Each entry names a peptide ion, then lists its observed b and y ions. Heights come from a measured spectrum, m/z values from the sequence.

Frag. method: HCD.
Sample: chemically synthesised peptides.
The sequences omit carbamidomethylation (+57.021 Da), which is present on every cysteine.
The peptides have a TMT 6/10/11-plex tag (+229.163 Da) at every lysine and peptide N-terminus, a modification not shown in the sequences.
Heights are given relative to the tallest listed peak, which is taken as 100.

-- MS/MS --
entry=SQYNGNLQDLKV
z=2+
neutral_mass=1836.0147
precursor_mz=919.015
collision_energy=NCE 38
idx,Peak m/z,Rel. Int.,assignment
1,317.202,41,b1
2,445.261,60,b2
3,475.344,48,y2
4,588.428,100,y3
5,608.324,34,b3
6,703.455,30,y4
7,722.367,31,b4
8,779.389,15,b5
9,831.514,23,y5
10,860.475,32,b11^2+
11,893.431,46,b6
12,944.598,13,y6
13,1006.516,23,b7
14,1058.641,5,y7
15,1115.662,13,y8
16,1134.574,13,b8
17,1229.705,12,y9
18,1249.601,56,b9
19,1362.685,13,b10
20,1392.768,9,y10

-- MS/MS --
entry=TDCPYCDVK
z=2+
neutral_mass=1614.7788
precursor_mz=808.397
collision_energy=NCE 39
idx,Peak m/z,Rel. Int.,assignment
1,331.218,19,b1
2,376.276,48,y1
3,446.245,100,b2
4,475.344,80,y2
5,590.371,14,y3
6,606.275,35,b3
7,703.328,5,b4
8,750.402,18,y4
9,866.392,13,b5
10,913.465,5,y5
11,1010.518,22,y6
12,1141.449,35,b7
13,1170.548,13,y7
14,1240.518,5,b8
15,1285.575,3,y8

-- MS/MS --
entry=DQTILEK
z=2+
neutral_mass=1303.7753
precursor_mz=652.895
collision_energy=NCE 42
idx,Peak m/z,Rel. Int.,assignment
1,345.197,97,b1
2,376.276,80,y1
3,473.256,57,b2
4,505.318,47,y2
5,574.303,100,b3
6,618.402,62,y3
7,687.387,73,b4
8,731.486,22,y4
9,800.472,39,b5
10,832.534,18,y5
11,929.514,25,b6
12,960.593,12,y6

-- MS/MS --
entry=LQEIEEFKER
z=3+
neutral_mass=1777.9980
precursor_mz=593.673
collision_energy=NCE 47
idx,Peak m/z,Rel. Int.,assignment
1,175.119,71,y1
2,304.162,9,y2
3,331.213,1,y3^2+
4,343.254,60,b1
5,404.748,12,y4^2+
6,469.269,9,y5^2+
7,471.313,73,b2
8,533.790,2,y6^2+
9,590.332,6,y7^2+
10,600.355,100,b3
11,654.854,2,y8^2+
12,661.419,5,y3
13,713.440,22,b4
14,718.883,5,y9^2+
15,802.950,3,b9^2+
16,808.488,10,y4
17,842.482,22,b5
18,937.530,9,y5
19,971.525,16,b6
20,1066.573,12,y6
21,1118.593,4,b7
22,1179.657,8,y7
23,1308.700,6,y8
24,1436.758,3,y9

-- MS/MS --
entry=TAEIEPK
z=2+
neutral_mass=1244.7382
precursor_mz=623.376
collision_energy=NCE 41
idx,Peak m/z,Rel. Int.,assignment
1,331.218,21,b1
2,376.276,17,y1
3,402.255,14,b2
4,473.328,100,y2
5,531.298,58,b3
6,602.371,13,y3
7,644.382,26,b4
8,715.455,8,y4
9,773.424,44,b5
10,844.498,7,y5
11,915.535,7,y6

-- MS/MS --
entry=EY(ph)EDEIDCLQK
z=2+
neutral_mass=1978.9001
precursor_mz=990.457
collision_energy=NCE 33
idx,Peak m/z,Rel. Int.,assignment
1,359.213,37,b1
2,376.276,100,y1
3,504.334,45,y2
4,602.242,17,b2
5,617.418,18,y3
6,731.285,18,b3
7,777.449,99,y4
8,846.312,78,b4
9,892.476,46,y5
10,975.355,36,b5
11,1005.560,24,y6
12,1088.439,25,b6
13,1134.603,39,y7
14,1203.466,71,b7
15,1249.630,14,y8
16,1363.496,7,b8
17,1378.672,10,y9
18,1604.639,13,b10
19,1621.702,6,y10